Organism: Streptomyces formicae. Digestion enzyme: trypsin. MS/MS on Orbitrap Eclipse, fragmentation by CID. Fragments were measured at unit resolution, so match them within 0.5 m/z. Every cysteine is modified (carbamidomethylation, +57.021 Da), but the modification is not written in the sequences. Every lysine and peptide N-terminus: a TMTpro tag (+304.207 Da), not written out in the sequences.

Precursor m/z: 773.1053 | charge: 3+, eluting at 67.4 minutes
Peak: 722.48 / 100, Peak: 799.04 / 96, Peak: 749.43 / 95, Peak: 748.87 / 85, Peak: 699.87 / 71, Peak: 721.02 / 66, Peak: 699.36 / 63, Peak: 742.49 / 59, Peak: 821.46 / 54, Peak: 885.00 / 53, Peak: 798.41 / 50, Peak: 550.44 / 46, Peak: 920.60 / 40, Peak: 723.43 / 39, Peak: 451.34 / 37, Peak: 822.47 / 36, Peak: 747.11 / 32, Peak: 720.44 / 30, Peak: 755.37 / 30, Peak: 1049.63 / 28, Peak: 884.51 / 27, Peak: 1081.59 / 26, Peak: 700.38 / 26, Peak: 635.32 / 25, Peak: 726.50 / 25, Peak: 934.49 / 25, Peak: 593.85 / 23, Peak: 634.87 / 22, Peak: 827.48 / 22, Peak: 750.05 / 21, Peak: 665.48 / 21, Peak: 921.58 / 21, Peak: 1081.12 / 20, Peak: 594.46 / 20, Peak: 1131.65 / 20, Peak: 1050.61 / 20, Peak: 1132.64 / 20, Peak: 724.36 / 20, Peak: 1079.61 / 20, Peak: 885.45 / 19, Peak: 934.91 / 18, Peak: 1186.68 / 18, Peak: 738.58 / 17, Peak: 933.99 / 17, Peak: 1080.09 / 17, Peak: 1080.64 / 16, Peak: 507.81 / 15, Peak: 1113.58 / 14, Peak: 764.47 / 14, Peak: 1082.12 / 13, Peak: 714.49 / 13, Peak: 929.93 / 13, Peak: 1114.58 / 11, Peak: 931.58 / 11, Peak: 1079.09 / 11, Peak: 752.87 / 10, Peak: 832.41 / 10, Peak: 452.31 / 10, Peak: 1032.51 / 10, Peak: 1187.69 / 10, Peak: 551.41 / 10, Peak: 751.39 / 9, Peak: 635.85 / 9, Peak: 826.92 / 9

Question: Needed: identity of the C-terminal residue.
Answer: K (lysine).

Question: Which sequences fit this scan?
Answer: DVANQVTVHEVVGDVK
Match confidence: very strong, 99%
Close rivals: none

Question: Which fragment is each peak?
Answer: 451.34 [y1+], 452.31 [y1+ isotope], 550.44 [y2+], 551.41 [y2+ isotope], 593.85 [y8++], 665.48 [y3+], 699.87 [b10++], 722.48 [y4+], 723.43 [y4+ isotope], 748.87 [b11++], 798.41 [b12++], 821.46 [y5+], 822.47 [y5+ isotope], 826.92 [b13++], 832.41 [b5+], 884.51 [b14++], 920.60 [y6+], 921.58 [y6+ isotope], 931.58 [b6+], 934.49 [b15++], 1049.63 [y7+], 1050.61 [y7+ isotope], 1131.65 [b8+], 1186.68 [y8+], 1187.69 [y8+ isotope]

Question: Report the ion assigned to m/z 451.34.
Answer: What appears at m/z 451.34 is y1+, namely the last residue (K), charge 1+.